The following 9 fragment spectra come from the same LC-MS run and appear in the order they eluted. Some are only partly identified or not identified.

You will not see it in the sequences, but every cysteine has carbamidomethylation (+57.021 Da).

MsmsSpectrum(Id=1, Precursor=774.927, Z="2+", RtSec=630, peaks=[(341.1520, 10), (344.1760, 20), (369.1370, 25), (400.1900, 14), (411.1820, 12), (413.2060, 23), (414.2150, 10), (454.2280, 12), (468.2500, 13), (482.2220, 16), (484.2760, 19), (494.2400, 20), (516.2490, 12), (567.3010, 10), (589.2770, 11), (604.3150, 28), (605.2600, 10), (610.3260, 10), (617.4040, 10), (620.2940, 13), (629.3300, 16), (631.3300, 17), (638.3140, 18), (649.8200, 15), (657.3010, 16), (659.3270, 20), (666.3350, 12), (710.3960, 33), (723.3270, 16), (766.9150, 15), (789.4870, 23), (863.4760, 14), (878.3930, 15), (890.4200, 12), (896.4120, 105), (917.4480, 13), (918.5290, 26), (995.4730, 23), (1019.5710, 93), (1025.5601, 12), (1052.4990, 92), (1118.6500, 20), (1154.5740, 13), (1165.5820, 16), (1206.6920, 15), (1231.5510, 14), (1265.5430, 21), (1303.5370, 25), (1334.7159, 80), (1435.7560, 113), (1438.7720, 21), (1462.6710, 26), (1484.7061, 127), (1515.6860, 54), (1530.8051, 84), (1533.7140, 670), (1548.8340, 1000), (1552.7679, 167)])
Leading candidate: ITESVTETAQTIKK
Certainty: strong, 90%
PTMs: none; Molecular formula: C66H117N17O25; Backbone bonds with an ion: 8 of 13; Protein match: Synapse-associated protein 1 (Syap1, Q9D5V6)
Fragment annotation:
617.4040 → y5+
789.4870 → y7+
918.5290 → y8+
1019.5710 → y9+
1118.6500 → y10+
1334.7159 → y12+
1435.7560 → y13+
344.1760 → b3+
631.3300 → b6+
413.2060 → b4-H2O+

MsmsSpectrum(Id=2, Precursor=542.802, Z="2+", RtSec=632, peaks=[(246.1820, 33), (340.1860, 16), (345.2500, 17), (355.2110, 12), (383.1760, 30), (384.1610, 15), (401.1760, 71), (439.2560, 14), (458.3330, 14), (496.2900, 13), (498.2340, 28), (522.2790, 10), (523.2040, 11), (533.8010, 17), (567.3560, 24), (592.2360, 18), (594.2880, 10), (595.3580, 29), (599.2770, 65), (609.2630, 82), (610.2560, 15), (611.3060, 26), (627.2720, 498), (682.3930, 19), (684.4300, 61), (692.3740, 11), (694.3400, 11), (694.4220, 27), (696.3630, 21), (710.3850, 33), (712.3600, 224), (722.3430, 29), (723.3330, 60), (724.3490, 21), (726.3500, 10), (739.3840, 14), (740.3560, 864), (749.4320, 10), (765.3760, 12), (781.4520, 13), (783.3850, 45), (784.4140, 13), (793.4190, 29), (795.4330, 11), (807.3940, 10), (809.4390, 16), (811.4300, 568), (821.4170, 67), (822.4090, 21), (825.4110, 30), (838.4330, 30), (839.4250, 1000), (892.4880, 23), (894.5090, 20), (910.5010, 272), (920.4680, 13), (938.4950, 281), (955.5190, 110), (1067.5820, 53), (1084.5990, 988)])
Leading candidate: EDRPELVVK
Certainty: very strong, 99%
PTMs: none; Molecular formula: C47H81N13O16; Backbone bonds with an ion: 6 of 8; Protein match: Protein SCAI (Scai, Q8C8N2)
Fragment annotation:
246.1820 → y2+
345.2500 → y3+
458.3330 → y4+
684.4300 → y6+
401.1760 → b3+
498.2340 → b4+
627.2720 → b5+
740.3560 → b6+
839.4250 → b7+
938.4950 → b8+
609.2630 → b5-H2O+
722.3430 → b6-H2O+
723.3330 → b6-NH3+
821.4170 → b7-H2O+
599.2770 → a5+
712.3600 → a6+
811.4300 → a7+
910.5010 → a8+
533.8010 → precursor-H2O++
1084.5990 → precursor+
340.1860 → internal PEL
439.2560 → internal PELV
496.2900 → internal RPEL

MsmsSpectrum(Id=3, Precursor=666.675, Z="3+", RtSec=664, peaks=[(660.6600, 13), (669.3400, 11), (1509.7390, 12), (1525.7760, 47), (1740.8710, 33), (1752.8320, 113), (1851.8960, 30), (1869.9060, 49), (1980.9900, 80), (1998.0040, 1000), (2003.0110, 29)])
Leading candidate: KENTPLLNCARPDQDVK
Certainty: strong, 90%
PTMs: only the fixed ones; Molecular formula: C83H140N26O29S; Backbone bonds with an ion: 6 of 16; Protein match: Ephrin-B2 (Efnb2, P52800)
Fragment annotation:
1525.7760 → y13+
1740.8710 → y15+
1869.9060 → y16+
1509.7390 → b13+
1752.8320 → b15+
1851.8960 → b16+
1998.0040 → precursor+
669.3400 → internal PLLNCA

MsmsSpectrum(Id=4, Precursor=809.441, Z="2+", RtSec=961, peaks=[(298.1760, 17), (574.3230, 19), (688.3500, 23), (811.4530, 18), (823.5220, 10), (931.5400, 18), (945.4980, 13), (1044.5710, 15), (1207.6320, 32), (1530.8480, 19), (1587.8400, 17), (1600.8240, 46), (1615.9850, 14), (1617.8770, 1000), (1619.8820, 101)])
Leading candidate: SPLLYVTRPSEVEK
Certainty: strong, 90%
PTMs: none; Molecular formula: C73H120N18O23; Backbone bonds with an ion: 6 of 13; Protein match: Bifunctional heparan sulfate N-deacetylase/N-sulfotransferase 1 (Ndst1, Q3UHN9)
Fragment annotation:
688.3500 → y6+
945.4980 → y8+
1044.5710 → y9+
1207.6320 → y10+
1530.8480 → y13+
298.1760 → b3+
574.3230 → b5+
1617.8770 → precursor+

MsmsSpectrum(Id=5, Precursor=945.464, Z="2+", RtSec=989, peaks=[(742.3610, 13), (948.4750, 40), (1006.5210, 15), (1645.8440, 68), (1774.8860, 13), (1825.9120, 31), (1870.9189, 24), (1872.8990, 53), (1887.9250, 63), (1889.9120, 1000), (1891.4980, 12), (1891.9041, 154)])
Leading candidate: DEPDTNLVALM[Oxidation]KEDGVK
Certainty: weak, 60%
Other possibilities: something else, weak, 40%
Fragment annotation:
1006.5210 → y9+
1645.8440 → y15+
1774.8860 → y16+
1889.9120 → precursor+

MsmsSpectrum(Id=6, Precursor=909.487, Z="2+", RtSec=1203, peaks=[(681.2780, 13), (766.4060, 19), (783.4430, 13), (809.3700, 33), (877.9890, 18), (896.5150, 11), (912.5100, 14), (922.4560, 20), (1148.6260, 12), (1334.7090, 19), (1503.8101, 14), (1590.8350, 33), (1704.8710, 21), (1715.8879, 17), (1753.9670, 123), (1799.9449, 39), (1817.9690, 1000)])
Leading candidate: LNSGLGQLILKEEM[Oxidation]EK
Certainty: strong, 90%
PTMs: oxidation on M14; Molecular formula: C78H136N20O27S; Backbone bonds with an ion: 8 of 15; Protein match: Actin-binding LIM protein 1 (Ablim1, Q8K4G5)
Fragment annotation:
681.2780 → y5+
809.3700 → y6+
922.4560 → y7+
1148.6260 → y9+
1503.8101 → y13+
1590.8350 → y14+
1704.8710 → y15+
783.4430 → b8+
896.5150 → b9+
766.4060 → b8-NH3+
1817.9690 → precursor+

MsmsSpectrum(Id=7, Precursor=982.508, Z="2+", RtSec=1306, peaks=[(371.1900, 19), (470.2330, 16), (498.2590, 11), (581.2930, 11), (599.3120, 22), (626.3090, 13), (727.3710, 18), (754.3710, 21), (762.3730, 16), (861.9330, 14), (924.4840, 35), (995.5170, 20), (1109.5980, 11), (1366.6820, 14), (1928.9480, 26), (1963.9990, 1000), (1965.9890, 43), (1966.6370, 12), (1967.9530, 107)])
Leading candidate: LQEVQEELAGLQQHWR
Certainty: strong, 90%
PTMs: none; Molecular formula: C86H134N26O27; Backbone bonds with an ion: 9 of 15
Fragment annotation:
498.2590 → y3+
626.3090 → y4+
754.3710 → y5+
924.4840 → y7+
995.5170 → y8+
1366.6820 → y11+
861.9330 → y14++
371.1900 → b3+
727.3710 → b6+
581.2930 → b5-NH3+
1963.9990 → precursor+

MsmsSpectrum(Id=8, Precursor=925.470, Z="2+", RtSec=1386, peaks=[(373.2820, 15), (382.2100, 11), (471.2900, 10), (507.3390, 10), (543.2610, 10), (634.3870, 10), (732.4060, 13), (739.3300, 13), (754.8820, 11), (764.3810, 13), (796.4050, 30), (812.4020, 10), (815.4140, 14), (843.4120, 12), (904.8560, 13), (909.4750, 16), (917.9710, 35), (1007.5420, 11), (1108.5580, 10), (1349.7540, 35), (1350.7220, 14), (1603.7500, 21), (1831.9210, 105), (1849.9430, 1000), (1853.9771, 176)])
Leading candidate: EEELKDVQNMNFLLK
Certainty: strong, 90%
PTMs: none; Molecular formula: C81H132N20O27S; Backbone bonds with an ion: 4 of 14; Protein match: Kinectin (Ktn1, Q61595)
Fragment annotation:
373.2820 → y3+
634.3870 → y5+
1007.5420 → y8+
843.4120 → b7+
543.2610 → b9++
739.3300 → b12++
815.4140 → a7+
1849.9430 → precursor+

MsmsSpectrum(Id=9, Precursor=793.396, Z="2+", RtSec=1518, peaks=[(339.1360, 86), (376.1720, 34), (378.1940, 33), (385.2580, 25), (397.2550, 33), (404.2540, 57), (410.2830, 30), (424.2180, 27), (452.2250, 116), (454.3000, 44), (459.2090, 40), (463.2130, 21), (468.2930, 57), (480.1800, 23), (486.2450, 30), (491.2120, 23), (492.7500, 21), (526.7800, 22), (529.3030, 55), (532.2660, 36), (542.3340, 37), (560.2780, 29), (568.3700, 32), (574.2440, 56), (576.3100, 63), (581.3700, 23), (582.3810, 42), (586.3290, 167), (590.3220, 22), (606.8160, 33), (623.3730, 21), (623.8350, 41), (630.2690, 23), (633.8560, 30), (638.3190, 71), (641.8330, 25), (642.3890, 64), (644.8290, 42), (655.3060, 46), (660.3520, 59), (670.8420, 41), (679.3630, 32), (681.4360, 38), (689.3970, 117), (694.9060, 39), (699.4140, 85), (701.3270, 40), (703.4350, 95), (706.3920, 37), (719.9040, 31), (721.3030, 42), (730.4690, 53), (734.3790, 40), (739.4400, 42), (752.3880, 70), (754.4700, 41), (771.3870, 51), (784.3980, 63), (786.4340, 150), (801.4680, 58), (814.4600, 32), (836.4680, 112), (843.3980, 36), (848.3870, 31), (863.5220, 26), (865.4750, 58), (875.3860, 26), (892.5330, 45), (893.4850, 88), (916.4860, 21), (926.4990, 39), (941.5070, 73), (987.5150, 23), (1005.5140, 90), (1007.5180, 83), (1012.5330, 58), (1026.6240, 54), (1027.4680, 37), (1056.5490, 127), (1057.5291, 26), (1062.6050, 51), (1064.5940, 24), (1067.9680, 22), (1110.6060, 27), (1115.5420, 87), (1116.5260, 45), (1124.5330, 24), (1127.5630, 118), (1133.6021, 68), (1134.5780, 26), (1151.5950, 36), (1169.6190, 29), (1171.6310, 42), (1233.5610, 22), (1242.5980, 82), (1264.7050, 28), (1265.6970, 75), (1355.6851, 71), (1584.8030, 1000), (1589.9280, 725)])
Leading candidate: TEIDDFLNSFKEK
Certainty: strong, 90%
PTMs: none; Molecular formula: C71H108N16O25; Backbone bonds with an ion: 7 of 12; Protein match: Vacuolar protein sorting-associated protein 37A (Vps37a, Q8CHS8)
Fragment annotation:
404.2540 → y3+
752.3880 → y6+
865.4750 → y7+
1012.5330 → y8+
1127.5630 → y9+
1242.5980 → y10+
1355.6851 → y11+
459.2090 → b4+
574.2440 → b5+
721.3030 → b6+
734.3790 → y6-H2O+
784.3980 → precursor-H2O++

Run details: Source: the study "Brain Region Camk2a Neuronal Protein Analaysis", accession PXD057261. The origin of the sample is Mus musculus. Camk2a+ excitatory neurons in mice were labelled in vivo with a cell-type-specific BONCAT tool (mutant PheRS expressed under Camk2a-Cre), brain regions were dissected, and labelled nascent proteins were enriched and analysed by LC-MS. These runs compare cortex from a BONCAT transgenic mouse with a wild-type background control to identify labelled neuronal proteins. Brain tissue sonicated in urea/SDS lysis buffer, lipid and nucleic acid removal, pre-clearing, enrichment of azide-labelled proteins on DBCO agarose beads, digestion, desalting; nanoElute C18 25 cm, 32 min gradient, timsTOF Pro DDA-PASEF. Conditions of this sample: extract: BONCAT-labelled protein enrichment (DBCO beads). The protein sample was treated with trypsin for digestion. Data were collected on timsTOF Pro.